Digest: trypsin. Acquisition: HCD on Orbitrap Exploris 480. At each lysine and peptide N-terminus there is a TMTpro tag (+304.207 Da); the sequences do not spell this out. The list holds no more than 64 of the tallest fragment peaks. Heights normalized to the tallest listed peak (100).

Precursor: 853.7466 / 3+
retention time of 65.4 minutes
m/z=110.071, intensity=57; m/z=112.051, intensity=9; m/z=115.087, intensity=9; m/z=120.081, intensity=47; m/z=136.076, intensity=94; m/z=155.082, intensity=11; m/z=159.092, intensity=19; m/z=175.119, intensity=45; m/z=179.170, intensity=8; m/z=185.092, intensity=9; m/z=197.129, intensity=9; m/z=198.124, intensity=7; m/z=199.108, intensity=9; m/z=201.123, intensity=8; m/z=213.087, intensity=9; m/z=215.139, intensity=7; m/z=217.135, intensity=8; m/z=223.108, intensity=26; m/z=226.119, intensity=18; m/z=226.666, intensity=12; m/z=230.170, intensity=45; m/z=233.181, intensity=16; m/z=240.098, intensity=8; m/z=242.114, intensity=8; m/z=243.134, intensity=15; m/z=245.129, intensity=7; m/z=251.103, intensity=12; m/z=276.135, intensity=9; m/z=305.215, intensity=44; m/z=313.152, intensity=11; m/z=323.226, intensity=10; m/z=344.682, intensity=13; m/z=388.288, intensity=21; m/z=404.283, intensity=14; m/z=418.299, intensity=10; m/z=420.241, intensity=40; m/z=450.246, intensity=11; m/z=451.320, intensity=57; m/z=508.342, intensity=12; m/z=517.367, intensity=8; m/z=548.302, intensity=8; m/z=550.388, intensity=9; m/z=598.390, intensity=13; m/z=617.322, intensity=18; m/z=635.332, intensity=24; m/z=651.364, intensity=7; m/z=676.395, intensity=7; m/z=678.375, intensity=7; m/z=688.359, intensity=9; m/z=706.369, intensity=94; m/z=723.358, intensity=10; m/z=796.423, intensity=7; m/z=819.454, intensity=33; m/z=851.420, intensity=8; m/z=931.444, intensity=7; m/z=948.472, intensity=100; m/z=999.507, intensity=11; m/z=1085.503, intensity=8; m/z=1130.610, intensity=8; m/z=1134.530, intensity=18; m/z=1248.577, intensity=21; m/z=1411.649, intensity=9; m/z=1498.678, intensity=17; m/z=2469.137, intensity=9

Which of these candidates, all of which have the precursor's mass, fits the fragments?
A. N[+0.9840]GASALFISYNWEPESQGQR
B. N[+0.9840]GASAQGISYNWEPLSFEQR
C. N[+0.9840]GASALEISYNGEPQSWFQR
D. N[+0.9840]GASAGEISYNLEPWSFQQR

C fits best.

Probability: 99%
Peak assignments:
y7: 948.472
immonium Y: 136.076
b5: 706.369
immonium F: 120.081
y1: 175.119
cleaved tag: 305.215
b1: 420.241
b6: 819.454
int SY-CO: 223.108
b4: 635.332
y10: 1248.577
immonium W: 159.092
int PQ: 226.119
y9: 1134.530
b4-H2O: 617.322
y12: 1498.678
int LE: 243.134
int SY: 251.103
int PQS: 313.152
y3: 450.246
y5: 723.358
b5-H2O: 688.359
int FQ: 276.135
y11: 1411.649
b9-H2O: 1130.610
b3: 548.302
y6: 851.420
int IS: 201.123
int PQ-CO: 198.124
int LE-CO: 215.139
a5: 678.375
y7-NH3: 931.444